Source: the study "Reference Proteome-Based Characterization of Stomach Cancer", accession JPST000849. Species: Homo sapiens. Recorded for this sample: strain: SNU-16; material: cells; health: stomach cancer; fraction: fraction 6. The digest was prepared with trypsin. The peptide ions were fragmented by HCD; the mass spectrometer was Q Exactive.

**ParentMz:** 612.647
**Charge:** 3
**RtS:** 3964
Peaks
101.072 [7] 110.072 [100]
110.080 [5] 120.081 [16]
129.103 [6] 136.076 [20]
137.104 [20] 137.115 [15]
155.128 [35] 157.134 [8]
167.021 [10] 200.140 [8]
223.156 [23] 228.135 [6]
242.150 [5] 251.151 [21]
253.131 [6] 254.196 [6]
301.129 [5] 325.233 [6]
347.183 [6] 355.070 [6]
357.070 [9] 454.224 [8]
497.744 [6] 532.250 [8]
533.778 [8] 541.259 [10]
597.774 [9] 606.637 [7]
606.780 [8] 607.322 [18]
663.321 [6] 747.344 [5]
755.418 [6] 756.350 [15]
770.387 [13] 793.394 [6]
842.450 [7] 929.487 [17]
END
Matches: {"HLNLEYHSSMIADAVK(+8)": "99%"}
Theoretical neutral mass: 1834.9127 Da
Backbone bonds with an ion: 11 of 15
Source protein: Isocitrate dehydrogenase [NAD] subunit beta, mitochondrial (IDH3B, O43837)
Position in protein: 335-350
Organism: Homo sapiens
Residues whose order the peaks leave open: H1-L2, N3-E5, A12-D13
Annotation: 110.072 imm(H); 136.076 imm(Y); 137.115 y(1)-H2O; 155.128 y(1); 200.140 internal LN-CO; 223.156 a(2); 228.135 internal LN; 251.151 b(2); 254.196 y(2); 301.129 internal YH; 325.233 y(3); 347.183 b(3)-H2O; 454.224 b(7)(2+); 497.744 b(8)(2+); 532.250 b(9)-H2O(2+); 533.778 y(10)(2+); 541.259 b(9)(2+); 597.774 b(10)-H2O(2+); 606.637 precursor-H2O(3+); 606.780 b(10)(2+); 607.322 b(5); 663.321 b(11)(2+); 747.344 b(13)-H2O(2+); 755.418 y(7); 756.350 b(13)(2+); 770.387 b(6); 793.394 y(14)(2+); 842.450 y(8); 929.487 y(9)